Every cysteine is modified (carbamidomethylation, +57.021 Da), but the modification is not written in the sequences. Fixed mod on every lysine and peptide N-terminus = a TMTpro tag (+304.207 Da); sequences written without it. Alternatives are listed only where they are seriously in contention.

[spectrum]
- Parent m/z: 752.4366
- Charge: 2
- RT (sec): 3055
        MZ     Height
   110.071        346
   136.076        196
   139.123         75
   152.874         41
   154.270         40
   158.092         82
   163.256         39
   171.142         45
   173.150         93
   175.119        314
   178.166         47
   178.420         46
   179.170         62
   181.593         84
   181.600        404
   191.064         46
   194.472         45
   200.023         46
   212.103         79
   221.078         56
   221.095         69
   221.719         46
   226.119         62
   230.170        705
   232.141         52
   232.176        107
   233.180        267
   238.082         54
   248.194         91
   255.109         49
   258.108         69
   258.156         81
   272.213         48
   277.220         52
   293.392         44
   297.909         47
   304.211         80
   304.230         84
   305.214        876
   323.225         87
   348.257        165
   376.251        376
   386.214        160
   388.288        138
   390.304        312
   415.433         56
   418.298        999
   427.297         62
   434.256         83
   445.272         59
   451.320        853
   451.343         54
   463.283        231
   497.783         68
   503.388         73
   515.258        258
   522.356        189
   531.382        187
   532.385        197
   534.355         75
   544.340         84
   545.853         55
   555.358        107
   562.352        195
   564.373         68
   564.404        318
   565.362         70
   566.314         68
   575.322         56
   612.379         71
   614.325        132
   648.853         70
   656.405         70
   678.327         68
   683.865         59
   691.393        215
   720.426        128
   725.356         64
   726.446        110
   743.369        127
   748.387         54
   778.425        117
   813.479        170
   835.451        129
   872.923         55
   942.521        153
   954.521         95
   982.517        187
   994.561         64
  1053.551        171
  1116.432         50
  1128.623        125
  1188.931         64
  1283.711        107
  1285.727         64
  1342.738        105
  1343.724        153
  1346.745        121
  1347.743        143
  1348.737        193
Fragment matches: y1 +K = 451.320, y2 +A = 522.356, y4 +GF = 726.446, y5 +S = 813.479, y6 +E = 942.521, y8 +SV = 1128.623, b1 +A = 376.251, b2 +S = 463.283, b3 +V = 562.352, b4 +E = 691.393, b5 +S = 778.425, b6 +G = 835.451, b7 +F = 982.517, b8 +A = 1053.551, b2-H2O = 445.272, b3-H2O = 544.340, a1 = 348.257, a3 = 534.355, a7 = 954.521, whole tag = 305.214
Shortlist:
  ASVESGFAK 99%
Calculated monoisotopic mass: 1502.8590 Da; Matched intensity: 32%; Backbone bonds with an ion: 8 of 8; From protein: Ferroptosis suppressor protein 1 (Aifm2, Q8BUE4); Location: 55-63; Organism: Mus musculus; Neutral mass: 1502.859 Da; Order not shown by the fragments: none

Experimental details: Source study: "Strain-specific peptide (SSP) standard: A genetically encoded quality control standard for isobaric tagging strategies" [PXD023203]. The material is from Mus musculus. Conditions of this sample: material: liver; mixed channels: liver from 8 mouse strains (129S1/SvImJ, A/J, C57BL/6J, CAST/EiJ, NOD/ShiLtJ, NZO/HlLtJ, PWK/PhJ, WSB/EiJ). The peptides come from proteins digested with trypsin. The fragmentation method was HCD, and the measurements were made on Orbitrap Eclipse.